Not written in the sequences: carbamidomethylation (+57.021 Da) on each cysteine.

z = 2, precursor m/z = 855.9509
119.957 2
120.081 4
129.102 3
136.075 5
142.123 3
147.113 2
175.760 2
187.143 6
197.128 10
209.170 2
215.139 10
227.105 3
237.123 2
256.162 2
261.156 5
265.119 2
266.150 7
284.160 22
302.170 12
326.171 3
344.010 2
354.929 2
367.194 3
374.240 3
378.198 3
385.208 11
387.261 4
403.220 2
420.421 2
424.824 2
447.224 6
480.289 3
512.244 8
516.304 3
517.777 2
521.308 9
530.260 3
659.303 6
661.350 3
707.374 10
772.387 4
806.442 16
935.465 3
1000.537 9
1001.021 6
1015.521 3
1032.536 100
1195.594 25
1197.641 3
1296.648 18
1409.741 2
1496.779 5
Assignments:
147.113 → y1 +K
261.156 → y2 +N
374.240 → y3 +L
521.308 → y4 +F
707.374 → y6 +GE
806.442 → y7 +V
1032.536 → y9 +PE
1195.594 → y10 +Y
1296.648 → y11 +T
1409.741 → y12 +L
215.139 → b2 +IT
302.170 → b3 +S
516.304 → b5 +LT
129.102 → y1-H2O
197.128 → b2-H2O
284.160 → b3-H2O
661.350 → b6-H2O
187.143 → a2
227.105 → int PE
237.123 → int TY-CO
265.119 → int TY
326.171 → int PEV
403.220 → int TSLT
447.224 → int GEFL
659.303 → int PEVGEF
120.081 → immonium F
136.075 → immonium Y
Assignment: ITSLTYPEVGEFLNK
Estimated probability: 0.99
Molecular formula: C79H123N17O25; Precursor mass error: -0.2 ppm; Share of listed intensity explained: 75%; Cleavages seen: 11 of 14; Protein: Predicted metalloprotease, contains C-terminal PDZ domain (SAMN05444388_105107, A0A1M5NS18); Location: 459-473; Order not shown by the fragments: I1-T2, P7-E8, G10-E11

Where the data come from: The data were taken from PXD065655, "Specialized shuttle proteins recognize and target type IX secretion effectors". Origin (species): Flavobacterium johnsoniae. Digestion protease: trypsin. MS instrument: Q Exactive Plus. Fragment peaks have been charge-reduced to 1+ wherever their charge could be determined.